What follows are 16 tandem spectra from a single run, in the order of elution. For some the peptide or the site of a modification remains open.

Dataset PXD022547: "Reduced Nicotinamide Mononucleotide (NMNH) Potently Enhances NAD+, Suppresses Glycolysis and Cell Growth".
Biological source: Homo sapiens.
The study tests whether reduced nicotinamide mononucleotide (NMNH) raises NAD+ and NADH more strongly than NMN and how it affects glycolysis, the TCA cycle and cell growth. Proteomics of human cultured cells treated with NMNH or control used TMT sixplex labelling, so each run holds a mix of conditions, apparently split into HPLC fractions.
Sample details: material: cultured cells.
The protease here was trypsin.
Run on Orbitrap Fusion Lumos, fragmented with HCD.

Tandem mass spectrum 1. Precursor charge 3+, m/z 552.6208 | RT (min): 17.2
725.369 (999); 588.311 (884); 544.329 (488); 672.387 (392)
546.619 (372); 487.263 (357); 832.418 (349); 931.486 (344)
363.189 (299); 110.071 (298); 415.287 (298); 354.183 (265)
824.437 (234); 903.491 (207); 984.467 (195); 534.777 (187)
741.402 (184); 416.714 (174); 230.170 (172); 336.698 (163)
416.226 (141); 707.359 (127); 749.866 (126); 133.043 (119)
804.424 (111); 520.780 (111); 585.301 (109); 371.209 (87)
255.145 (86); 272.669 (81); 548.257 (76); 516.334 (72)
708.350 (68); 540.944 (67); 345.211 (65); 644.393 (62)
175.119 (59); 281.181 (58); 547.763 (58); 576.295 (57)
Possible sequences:
  K[TMT6plex]GEQC[Carbamidomethyl]VHTASGPR | 0.85
  [TMT6plex]-KGEQC[Carbamidomethyl]VHTASGPR | 0.10
Too few site-determining ions to place the modification firmly.
Bonds covered: 9 of 12
Residues the ladder does not order: K1-G2, S10-P12
Assignments (first sequence): Imm-H = 110.071 | Imm-C(cam) = 133.043 | y1 = 175.119 | whole tag = 230.170 | y2-NH3 = 255.145 | b3^2 = 272.669 | b4^2 = 336.698 | y7-H2O^2 = 354.183 | y7^2 = 363.189 | b2 = 415.287 | y4 = 416.226 | b5^2 = 416.714 | y5 = 487.263 | a3 = 516.334 | b7^2 = 534.777 | b3 = 544.329 | precursor-H2O^3 = 546.619 | y10-H2O^2 = 547.763 | y10-NH3^2 = 548.257 | b8-H2O^2 = 576.295 | b8^2 = 585.301 | y6 = 588.311 | a4 = 644.393 | b4 = 672.387 | y7-H2O = 707.359 | y7-NH3 = 708.350 | y7 = 725.369 | a5 = 804.424 | y8 = 824.437 | b5 = 832.418 | a6 = 903.491 | b6 = 931.486 | y9 = 984.467

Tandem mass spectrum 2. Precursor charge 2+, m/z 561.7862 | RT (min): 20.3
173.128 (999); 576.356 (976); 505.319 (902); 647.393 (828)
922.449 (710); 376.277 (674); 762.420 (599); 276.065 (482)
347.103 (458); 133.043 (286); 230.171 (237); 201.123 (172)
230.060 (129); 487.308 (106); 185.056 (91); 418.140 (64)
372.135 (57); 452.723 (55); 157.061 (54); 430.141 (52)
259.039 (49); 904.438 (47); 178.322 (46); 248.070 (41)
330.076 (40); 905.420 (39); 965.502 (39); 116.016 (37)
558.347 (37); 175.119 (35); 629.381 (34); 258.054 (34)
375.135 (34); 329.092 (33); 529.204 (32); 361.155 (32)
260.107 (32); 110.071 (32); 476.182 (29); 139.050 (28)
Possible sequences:
  TVC[Carbamidomethyl]DAAEK[TMT6plex] | 0.99
Bonds covered: 6 of 7
Residues the ladder does not order: T1-V2
Assignments: Imm-C(cam) = 133.043 | a2 = 173.128 | b2 = 201.123 | whole tag = 230.171 | int(C[Carbamidomethyl]D-CO) = 248.070 | int(VC[Carbamidomethyl]) = 260.107 | int(C[Carbamidomethyl]D) = 276.065 | int(C[Carbamidomethyl]DA) = 347.103 | b3 = 361.155 | int(VC[Carbamidomethyl]D) = 375.135 | y1 = 376.277 | int(C[Carbamidomethyl]DAA) = 418.140 | y6-H2O^2 = 452.723 | b4 = 476.182 | y2-H2O = 487.308 | y2 = 505.319 | b5-H2O = 529.204 | y3-H2O = 558.347 | y3 = 576.356 | y4-H2O = 629.381 | y4 = 647.393 | y5 = 762.420 | y6-H2O = 904.438 | y6-NH3 = 905.420 | y6 = 922.449

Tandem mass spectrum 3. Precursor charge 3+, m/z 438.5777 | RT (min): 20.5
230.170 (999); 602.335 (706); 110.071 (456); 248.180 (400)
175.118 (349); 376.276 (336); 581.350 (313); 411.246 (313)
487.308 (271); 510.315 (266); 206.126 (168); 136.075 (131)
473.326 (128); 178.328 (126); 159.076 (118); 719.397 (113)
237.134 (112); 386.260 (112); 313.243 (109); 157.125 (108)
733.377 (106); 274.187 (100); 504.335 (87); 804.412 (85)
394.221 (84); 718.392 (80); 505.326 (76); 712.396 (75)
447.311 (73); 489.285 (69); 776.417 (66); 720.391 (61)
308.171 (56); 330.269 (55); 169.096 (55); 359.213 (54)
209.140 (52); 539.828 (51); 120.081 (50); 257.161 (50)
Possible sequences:
  K[TMT6plex]EDMAVHVR | 0.95
Bonds covered: 7 of 8
Residues the ladder does not order: K1-E2
Assignments: Imm-H = 110.071 | y1 = 175.118 | y3^2 = 206.126 | int(VH-CO) = 209.140 | whole tag = 230.170 | int(VH) = 237.134 | y2-NH3 = 257.161 | y2 = 274.187 | int(AVH) = 308.171 | a1 = 330.269 | y3-NH3 = 394.221 | y3 = 411.246 | b2 = 487.308 | y4 = 510.315 | y5 = 581.350 | b3 = 602.335 | y6 = 712.396 | b4 = 733.377 | a5 = 776.417 | b5 = 804.412

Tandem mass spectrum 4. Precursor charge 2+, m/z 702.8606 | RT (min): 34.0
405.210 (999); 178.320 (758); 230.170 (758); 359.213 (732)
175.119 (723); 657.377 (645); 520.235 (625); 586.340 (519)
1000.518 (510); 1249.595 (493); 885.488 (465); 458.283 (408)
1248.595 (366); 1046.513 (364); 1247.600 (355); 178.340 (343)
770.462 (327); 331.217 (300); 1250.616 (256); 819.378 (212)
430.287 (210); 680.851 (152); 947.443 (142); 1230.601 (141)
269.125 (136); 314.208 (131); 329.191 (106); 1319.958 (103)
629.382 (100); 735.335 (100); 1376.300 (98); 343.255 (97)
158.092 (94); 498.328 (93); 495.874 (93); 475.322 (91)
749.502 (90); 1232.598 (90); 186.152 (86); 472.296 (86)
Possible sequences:
  [TMT6plex]-EVQALDDTER | 0.99
Bonds covered: 8 of 9
Residues the ladder does not order: T8-E9
Assignments: y1-NH3 = 158.092 | y1 = 175.119 | whole tag = 230.170 | a1 = 331.217 | b1 = 359.213 | y3 = 405.210 | a2 = 430.287 | b2 = 458.283 | y4 = 520.235 | b3 = 586.340 | a4 = 629.382 | b4 = 657.377 | b5 = 770.462 | y7 = 819.378 | b6 = 885.488 | y8 = 947.443 | b7 = 1000.518 | y9 = 1046.513 | b9 = 1230.601

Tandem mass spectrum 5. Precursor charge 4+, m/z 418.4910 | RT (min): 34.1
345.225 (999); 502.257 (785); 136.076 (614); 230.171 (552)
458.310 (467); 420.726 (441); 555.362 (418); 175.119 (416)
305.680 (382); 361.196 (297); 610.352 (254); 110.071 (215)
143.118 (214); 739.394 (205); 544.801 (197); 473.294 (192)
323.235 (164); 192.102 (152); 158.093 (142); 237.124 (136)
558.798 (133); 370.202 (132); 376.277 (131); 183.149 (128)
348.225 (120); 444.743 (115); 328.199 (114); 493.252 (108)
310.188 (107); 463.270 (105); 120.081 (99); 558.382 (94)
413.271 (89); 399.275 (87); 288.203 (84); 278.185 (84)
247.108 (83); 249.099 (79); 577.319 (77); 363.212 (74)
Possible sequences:
  YTEHK[TMT6plex]DIPLGIR | 0.99
Bonds covered: 7 of 11
Residues the ladder does not order: Y1-K5
Assignments: Imm-H = 110.071 | Imm-Y = 136.076 | y1-NH3 = 158.093 | y1 = 175.119 | whole tag = 230.171 | a2 = 237.124 | b2-H2O = 247.108 | y5^2 = 278.185 | y2 = 288.203 | y3-NH3 = 328.199 | y3 = 345.225 | b5^2 = 444.743 | y4 = 458.310 | int(K[TMT6plex]D) = 473.294 | b6-H2O^2 = 493.252 | b6^2 = 502.257 | y5 = 555.362 | b7^2 = 558.798 | int(HK[TMT6plex]D) = 610.352 | int(EHK[TMT6plex]D) = 739.394

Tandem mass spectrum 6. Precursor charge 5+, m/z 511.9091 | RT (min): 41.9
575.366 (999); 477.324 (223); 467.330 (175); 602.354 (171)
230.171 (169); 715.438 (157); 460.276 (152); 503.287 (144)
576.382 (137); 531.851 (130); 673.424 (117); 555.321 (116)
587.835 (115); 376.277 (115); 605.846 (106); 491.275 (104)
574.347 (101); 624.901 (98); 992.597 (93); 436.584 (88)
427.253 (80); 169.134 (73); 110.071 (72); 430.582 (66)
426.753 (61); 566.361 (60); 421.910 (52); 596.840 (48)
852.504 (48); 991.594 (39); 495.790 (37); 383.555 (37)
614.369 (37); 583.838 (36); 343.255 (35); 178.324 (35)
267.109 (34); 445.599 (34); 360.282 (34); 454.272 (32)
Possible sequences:
  LC[Carbamidomethyl]VLHEK[TMT6plex]TPVSEK[TMT6plex]VTK[TMT6plex] | 0.99
Bonds covered: 8 of 15
Residues the ladder does not order: L1-K7, K13-V14
Assignments: Imm-H = 110.071 | whole tag = 230.171 | int(HE) = 267.109 | y1 = 376.277 | b9^3 = 436.584 | y4^2 = 467.330 | y2 = 477.324 | y5^2 = 531.851 | b7^2 = 555.321 | y6-H2O^2 = 566.361 | y6^2 = 575.366 | b8-H2O^2 = 596.840 | b8^2 = 605.846 | y7^2 = 624.901 | y8^2 = 673.424 | y9-NH3^2 = 715.438

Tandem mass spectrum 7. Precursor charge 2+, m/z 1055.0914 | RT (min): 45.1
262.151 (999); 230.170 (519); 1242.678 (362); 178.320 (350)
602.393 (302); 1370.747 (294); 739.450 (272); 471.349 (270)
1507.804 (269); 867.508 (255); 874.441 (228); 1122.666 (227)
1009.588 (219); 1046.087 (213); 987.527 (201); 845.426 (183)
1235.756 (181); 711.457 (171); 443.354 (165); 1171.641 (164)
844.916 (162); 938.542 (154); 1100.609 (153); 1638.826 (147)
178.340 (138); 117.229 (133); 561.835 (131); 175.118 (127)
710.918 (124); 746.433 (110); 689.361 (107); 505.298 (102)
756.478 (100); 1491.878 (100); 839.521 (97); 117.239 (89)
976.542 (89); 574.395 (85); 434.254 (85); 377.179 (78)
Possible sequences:
  K[TMT6plex]LMHQAALLGQALQDSR | 0.99
Bonds covered: 13 of 16
Residues the ladder does not order: K1-L2, G10-Q11, L13-Q14
Assignments: y1 = 175.118 | whole tag = 230.170 | y2 = 262.151 | y3 = 377.179 | a2 = 443.354 | b2 = 471.349 | b8^2 = 561.835 | a3 = 574.395 | b3 = 602.393 | y6 = 689.361 | b11^2 = 710.918 | a4 = 711.457 | b4 = 739.450 | b12^2 = 746.433 | b5 = 867.508 | y8 = 874.441 | b6 = 938.542 | y9 = 987.527 | b7 = 1009.588 | precursor-H2O^2 = 1046.087 | y10 = 1100.609 | b8 = 1122.666 | y11 = 1171.641 | b9 = 1235.756 | y12 = 1242.678 | y13 = 1370.747 | b12 = 1491.878 | y14 = 1507.804 | y15 = 1638.826

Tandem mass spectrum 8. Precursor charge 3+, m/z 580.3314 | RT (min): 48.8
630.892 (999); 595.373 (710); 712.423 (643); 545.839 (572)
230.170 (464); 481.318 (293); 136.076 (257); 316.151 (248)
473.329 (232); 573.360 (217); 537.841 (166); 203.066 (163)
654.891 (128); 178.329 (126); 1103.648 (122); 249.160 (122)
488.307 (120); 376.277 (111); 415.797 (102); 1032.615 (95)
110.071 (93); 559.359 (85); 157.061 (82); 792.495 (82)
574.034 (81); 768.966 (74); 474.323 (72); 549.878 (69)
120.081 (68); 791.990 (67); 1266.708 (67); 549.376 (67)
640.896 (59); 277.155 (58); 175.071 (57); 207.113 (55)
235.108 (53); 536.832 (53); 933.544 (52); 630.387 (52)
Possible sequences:
  SDLYAVEMK[TMT6plex]K[TMT6plex]P | 0.99
Bonds covered: 8 of 10
Residues the ladder does not order: S1-D2, K10-P11
Assignments: Imm-Y = 136.076 | a2 = 175.071 | b2 = 203.066 | int(YA-CO) = 207.113 | whole tag = 230.170 | int(YA) = 235.108 | int(LY-CO) = 249.160 | int(LY) = 277.155 | b3 = 316.151 | y3^2 = 415.797 | y2 = 473.329 | y4^2 = 481.318 | y5-H2O^2 = 536.832 | y5^2 = 545.839 | y6^2 = 595.373 | y7^2 = 630.892 | y8^2 = 712.423 | y9^2 = 768.966

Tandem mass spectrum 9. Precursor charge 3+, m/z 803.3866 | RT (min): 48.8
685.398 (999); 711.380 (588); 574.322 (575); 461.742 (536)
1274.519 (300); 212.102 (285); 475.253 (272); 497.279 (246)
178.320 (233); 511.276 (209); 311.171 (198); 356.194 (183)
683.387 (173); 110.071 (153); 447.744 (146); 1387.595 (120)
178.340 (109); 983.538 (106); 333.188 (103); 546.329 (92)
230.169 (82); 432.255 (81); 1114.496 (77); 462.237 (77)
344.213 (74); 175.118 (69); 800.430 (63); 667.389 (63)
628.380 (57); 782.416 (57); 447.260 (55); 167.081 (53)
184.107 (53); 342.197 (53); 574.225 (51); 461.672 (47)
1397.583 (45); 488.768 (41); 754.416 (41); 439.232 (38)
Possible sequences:
  [TMT6plex]-NMVHPNVIC[Carbamidomethyl]DGC[Carbamidomethyl]N[Ammonia-loss]GPVVGTR | 0.75
Assignments: Imm-H = 110.071 | y1 = 175.118 | int(PN-CO) = 184.107 | int(PN) = 212.102 | whole tag = 230.169 | int(PNV) = 311.171 | y3 = 333.188 | b1 = 344.213 | b4^2 = 356.194 | y4 = 432.255 | a2 = 447.260 | b6^2 = 461.742 | b2 = 475.253 | b7^2 = 511.276 | a3 = 546.329 | b3 = 574.322 | y6 = 628.380 | y7-H2O = 667.389 | a4 = 683.387 | y7 = 685.398 | b4 = 711.380 | y8 = 782.416 | y11 = 1114.496 | y12 = 1274.519 | y13 = 1387.595

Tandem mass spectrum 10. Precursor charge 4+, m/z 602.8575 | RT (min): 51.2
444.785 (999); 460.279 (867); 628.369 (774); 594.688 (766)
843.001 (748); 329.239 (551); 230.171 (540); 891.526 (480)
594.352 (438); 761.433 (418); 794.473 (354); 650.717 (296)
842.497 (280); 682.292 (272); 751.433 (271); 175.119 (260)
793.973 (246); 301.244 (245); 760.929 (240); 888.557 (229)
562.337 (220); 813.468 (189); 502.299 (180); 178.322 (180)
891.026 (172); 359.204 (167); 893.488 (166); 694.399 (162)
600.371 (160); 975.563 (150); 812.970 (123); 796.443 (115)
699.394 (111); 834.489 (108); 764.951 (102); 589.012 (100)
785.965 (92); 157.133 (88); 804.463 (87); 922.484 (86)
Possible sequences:
  [TMT6plex]-VMPAPPPK[TMT6plex]EN[Deamidated]AWVK[TMT6plex]R | 0.99
Bonds covered: 9 of 14
Residues the ladder does not order: P3-A4, P7-E9, W12-K14
Assignments: y1 = 175.119 | whole tag = 230.171 | a1 = 301.244 | b1 = 329.239 | y5^2 = 444.785 | b2 = 460.279 | y6^2 = 502.299 | y11^3 = 594.352 | y11^3 iso1 = 594.688 | a4 = 600.371 | b4 = 628.369 | b10^2 = 760.929 | b10^2 iso1 = 761.433 | y9^2 = 793.973 | y9^2 iso1 = 794.473 | b11^2 = 796.443 | b6-H2O = 804.463 | y10^2 = 842.497 | y5 = 888.557 | y11^2 = 891.026 | int(PPPK[TMT6plex]EN[Deamidated]) = 893.488

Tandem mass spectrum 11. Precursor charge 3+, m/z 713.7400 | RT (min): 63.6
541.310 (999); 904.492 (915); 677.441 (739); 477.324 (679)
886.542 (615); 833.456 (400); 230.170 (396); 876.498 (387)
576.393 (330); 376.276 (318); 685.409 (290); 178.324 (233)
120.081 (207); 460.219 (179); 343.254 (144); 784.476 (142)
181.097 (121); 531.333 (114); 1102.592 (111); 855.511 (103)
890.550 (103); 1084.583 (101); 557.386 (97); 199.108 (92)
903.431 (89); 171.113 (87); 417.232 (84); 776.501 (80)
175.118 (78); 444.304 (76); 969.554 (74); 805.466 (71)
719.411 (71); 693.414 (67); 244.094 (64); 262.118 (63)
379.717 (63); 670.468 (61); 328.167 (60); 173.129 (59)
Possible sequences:
  [TMT6plex]-TK[Lactyl]STGGAPTFNVTVTK[TMT6plex] | 0.75
Assignments: Imm-F = 120.081 | int(PT-CO) = 171.113 | int(PT-H2O) = 181.097 | int(PT) = 199.108 | whole tag = 230.170 | int(FN) = 262.118 | y1 = 376.276 | b5-H2O^2 = 379.717 | b6^2 = 417.232 | int(PTFN) = 460.219 | y2 = 477.324 | b2 = 531.333 | y3 = 576.393 | y4 = 677.441 | b4 = 719.411 | y5 = 776.501 | a6 = 805.466 | b6 = 833.456 | a7 = 876.498 | y6 = 890.550 | b7 = 904.492 | b9-H2O = 1084.583 | b9 = 1102.592

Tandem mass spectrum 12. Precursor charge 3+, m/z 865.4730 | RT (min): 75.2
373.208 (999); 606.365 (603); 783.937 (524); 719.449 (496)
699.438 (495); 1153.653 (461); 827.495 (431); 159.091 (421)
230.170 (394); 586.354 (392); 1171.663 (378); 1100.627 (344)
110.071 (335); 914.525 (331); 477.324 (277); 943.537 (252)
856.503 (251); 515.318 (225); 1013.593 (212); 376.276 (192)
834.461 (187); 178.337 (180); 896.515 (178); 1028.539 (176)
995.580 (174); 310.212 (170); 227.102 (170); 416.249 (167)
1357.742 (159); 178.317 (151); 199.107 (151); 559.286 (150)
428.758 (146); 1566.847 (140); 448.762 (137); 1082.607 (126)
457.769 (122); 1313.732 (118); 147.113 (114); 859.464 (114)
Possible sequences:
  LTLYDIAHTPGVAADLSHIETK[TMT6plex] | 0.90
Bonds covered: 10 of 21
Residues the ladder does not order: L1-H8, P10-V12, D15-L16
Assignments: Imm-H = 110.071 | int(TP) = 199.107 | whole tag = 230.170 | b3-H2O = 310.212 | y1 = 376.276 | y5^2 = 428.758 | y2 = 477.324 | y3 = 606.365 | y4 = 719.449 | y13^2 = 783.937 | y14^2 = 834.461 | y5 = 856.503 | precursor-H2O^3 = 859.464 | y6 = 943.537 | b9 = 1028.539 | y8-H2O = 1153.653 | y8 = 1171.663 | y10 = 1313.732 | y13 = 1566.847

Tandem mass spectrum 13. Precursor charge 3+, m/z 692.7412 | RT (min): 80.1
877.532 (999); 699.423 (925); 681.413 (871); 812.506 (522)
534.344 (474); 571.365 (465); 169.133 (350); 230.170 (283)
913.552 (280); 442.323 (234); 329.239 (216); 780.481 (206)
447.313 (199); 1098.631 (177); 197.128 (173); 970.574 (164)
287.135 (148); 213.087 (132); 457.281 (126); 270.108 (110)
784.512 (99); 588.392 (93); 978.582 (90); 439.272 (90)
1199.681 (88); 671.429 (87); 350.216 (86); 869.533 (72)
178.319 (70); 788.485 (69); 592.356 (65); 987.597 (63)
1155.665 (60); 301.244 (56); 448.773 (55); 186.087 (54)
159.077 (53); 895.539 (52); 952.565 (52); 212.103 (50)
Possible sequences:
  [TMT6plex]-VLEQLTGQTPVFSK[TMT6plex]A | 0.99
Bonds covered: 13 of 14
Residues the ladder does not order: K14-A15
Assignments: int(TG) = 159.077 | int(PV-CO) = 169.133 | int(GQ) = 186.087 | int(PV) = 197.128 | whole tag = 230.170 | int(TGQ) = 287.135 | a1 = 301.244 | b1 = 329.239 | y6^2 = 439.272 | b2 = 442.323 | y2 = 447.313 | y3 = 534.344 | b3 = 571.365 | a4 = 671.429 | y4 = 681.413 | b4 = 699.423 | y5 = 780.481 | a5 = 784.512 | int(PVFSK[TMT6plex]) = 788.485 | b5 = 812.506 | y6 = 877.532 | b6-H2O = 895.539 | b6 = 913.552 | b7-H2O = 952.565 | b7 = 970.574 | y7 = 978.582 | b8 = 1098.631 | b9 = 1199.681

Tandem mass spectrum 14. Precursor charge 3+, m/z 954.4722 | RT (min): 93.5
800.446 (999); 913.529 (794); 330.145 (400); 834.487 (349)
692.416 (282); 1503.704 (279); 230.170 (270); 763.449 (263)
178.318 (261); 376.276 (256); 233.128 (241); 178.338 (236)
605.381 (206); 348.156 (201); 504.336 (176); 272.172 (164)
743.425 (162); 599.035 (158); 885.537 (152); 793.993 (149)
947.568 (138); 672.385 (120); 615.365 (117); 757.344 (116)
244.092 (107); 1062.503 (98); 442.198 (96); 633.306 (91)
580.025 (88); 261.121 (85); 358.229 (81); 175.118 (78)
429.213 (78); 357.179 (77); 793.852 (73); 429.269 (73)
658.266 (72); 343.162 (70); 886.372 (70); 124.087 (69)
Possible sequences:
  TDPSEQVEGNC[Carbamidomethyl]EIVNELIAASTQK[TMT6plex] | 0.90
Bonds covered: 10 of 23
Residues the ladder does not order: T1-Q6, G9-L17
Assignments: whole tag = 230.170 | int(VNE) = 343.162 | int(EQV) = 357.179 | y1 = 376.276 | y2 = 504.336 | y3 = 605.381 | b6 = 658.266 | y4 = 692.416 | b7 = 757.344 | y5 = 763.449 | y6 = 834.487 | b8 = 886.372 | y7 = 947.568

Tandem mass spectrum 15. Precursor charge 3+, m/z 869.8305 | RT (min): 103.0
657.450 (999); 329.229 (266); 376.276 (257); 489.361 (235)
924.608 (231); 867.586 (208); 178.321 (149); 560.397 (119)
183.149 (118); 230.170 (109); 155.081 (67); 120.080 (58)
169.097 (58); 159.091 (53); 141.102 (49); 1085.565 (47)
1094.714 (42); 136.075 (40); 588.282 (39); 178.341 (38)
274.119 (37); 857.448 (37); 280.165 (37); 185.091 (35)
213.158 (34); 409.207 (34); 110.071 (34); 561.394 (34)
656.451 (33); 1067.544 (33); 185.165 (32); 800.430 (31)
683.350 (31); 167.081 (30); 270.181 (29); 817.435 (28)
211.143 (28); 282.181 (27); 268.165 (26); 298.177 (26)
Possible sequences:
  IVSWSQVGVEPSIMGIGPIPAIK[TMT6plex] | 0.99
Bonds covered: 11 of 22
Residues the ladder does not order: I1-V2, S3-V7, V9-E10, P11-M14, G15-I16, P18-I19
Assignments: int(PA-CO) = 141.102 | int(GP) = 155.081 | Imm-W = 159.091 | int(PS-H2O) = 167.081 | int(PA) = 169.097 | int(PI-CO) = 183.149 | int(PS) = 185.091 | a2 = 185.165 | int(PI) = 211.143 | b2 = 213.158 | whole tag = 230.170 | int(IGP) = 268.165 | int(SW) = 274.119 | int(PSI-H2O) = 280.165 | b3-H2O = 282.181 | int(PSI) = 298.177 | y4^2 = 329.229 | y1 = 376.276 | y2 = 489.361 | y3 = 560.397 | y4 = 657.450 | b6-H2O = 683.350 | b7 = 800.430 | b8 = 857.448 | y6 = 867.586 | y7 = 924.608 | b10-H2O = 1067.544 | b10 = 1085.565 | y9 = 1094.714

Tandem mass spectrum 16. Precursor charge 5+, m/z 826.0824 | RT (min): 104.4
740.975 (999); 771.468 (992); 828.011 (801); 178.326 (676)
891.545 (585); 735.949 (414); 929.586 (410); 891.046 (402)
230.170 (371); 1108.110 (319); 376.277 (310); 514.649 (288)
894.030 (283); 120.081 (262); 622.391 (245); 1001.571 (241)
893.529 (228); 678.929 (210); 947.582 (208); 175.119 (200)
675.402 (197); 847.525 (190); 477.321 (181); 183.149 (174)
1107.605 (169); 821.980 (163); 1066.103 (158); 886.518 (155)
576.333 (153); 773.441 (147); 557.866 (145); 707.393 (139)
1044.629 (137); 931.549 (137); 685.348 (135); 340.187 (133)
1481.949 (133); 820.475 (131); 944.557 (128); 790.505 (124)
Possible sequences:
  [TMT6plex]-LVESK[TMT6plex]VELNALMTDETISNVPILILGNK[TMT6plex]IDR selected as M+1 | 0.99
Bonds covered: 17 of 30
Residues the ladder does not order: L1-V6, T13-D14, P21-I24, G26-D30
Assignments: y1 = 175.119 | whole tag = 230.170 | b6^2 = 557.866 | b7^2 = 622.391 | b8^2 = 678.929 | b9^2 = 735.949 | y11^2 = 740.975 | b10^2 = 771.468 | y12^2 = 790.505 | b11^2 = 828.011 | y13^2 = 847.525 | y14^2 = 891.046 | y14^2 iso1 = 891.545 | b12^2 = 893.529 | b12^2 iso1 = 894.030 | y6 = 931.549 | y15^2 = 947.582 | b14^2 = 1001.571 | y7 = 1044.629 | b15^2 = 1066.103 | b16-H2O^2 = 1107.605 | b16-NH3^2 = 1108.110